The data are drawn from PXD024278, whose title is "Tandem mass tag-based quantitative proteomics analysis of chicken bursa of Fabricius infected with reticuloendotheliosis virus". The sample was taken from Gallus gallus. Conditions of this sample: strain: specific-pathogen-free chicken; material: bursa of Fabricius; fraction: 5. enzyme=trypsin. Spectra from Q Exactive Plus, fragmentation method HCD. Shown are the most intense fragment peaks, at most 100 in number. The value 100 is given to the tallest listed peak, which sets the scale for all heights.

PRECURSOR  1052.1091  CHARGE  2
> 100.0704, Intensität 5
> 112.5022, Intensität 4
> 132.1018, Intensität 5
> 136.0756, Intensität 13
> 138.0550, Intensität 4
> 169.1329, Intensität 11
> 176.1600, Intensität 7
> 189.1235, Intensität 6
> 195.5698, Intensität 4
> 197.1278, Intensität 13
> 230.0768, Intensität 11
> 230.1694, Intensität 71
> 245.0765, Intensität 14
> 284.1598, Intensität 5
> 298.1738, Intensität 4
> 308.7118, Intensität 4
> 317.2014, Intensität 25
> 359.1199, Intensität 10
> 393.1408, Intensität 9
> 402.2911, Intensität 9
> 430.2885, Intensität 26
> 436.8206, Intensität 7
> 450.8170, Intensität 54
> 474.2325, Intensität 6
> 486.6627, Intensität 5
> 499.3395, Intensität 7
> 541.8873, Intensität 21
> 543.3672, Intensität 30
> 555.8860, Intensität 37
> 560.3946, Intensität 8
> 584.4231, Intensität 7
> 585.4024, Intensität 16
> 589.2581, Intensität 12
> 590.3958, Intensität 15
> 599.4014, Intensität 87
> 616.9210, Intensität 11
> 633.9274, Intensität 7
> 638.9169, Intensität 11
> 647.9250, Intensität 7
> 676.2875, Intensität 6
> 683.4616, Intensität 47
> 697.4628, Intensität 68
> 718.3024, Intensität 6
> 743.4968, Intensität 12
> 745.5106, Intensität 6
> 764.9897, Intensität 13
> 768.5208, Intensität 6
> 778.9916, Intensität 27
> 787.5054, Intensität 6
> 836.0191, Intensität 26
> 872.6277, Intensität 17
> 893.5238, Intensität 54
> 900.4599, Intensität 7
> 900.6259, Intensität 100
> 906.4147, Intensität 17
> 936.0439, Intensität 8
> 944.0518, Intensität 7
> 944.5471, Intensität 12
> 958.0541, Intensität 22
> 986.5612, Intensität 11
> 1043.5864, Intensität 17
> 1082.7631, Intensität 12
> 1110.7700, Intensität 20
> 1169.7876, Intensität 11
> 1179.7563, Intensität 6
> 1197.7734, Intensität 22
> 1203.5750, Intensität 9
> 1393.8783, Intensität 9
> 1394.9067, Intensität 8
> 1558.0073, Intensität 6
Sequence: [TMT6plex]-SILK[TMT6plex]PLSPVYNDEGL - 0.99
PTMs: a TMT 6/10/11-plex tag on the N-terminus and a TMT 6/10/11-plex tag on K4 | Chemical formula: C91[13C]8H161N19[15N]2O28 | Error: +0.4 ppm | Measured neutral mass: 2102.204 Da
Fragment matches:
- y1, 132.1018
- imm Y, 136.0756
- internal PV-CO, 169.1329
- y2, 189.1235
- internal PV, 197.1278
- internal ND, 230.0768
- intact tag, 230.1694
- internal DE, 245.0765
- internal SPV, 284.1598
- internal PLS, 298.1738
- b1, 317.2014
- internal NDE, 359.1199
- internal YND, 393.1408
- a2, 402.2911
- b2, 430.2885
- internal PVYN, 474.2325
- b3, 543.3672
- internal PVYND, 589.2581
- b7-H2O++, 590.3958
- b7++, 599.4014
- b8-H2O++, 638.9169
- b8++, 647.9250
- b9++, 697.4628
- internal PVYNDE, 718.3024
- b10++, 778.9916
- b11++, 836.0191
- a4, 872.6277
- b12++, 893.5238
- b4, 900.6259
- y8, 906.4147
- b13++, 958.0541
- b14++, 986.5612
- prec-NH3++, 1043.5864
- a6, 1082.7631
- b6, 1110.7700
- b7, 1197.7734
- y11, 1203.5750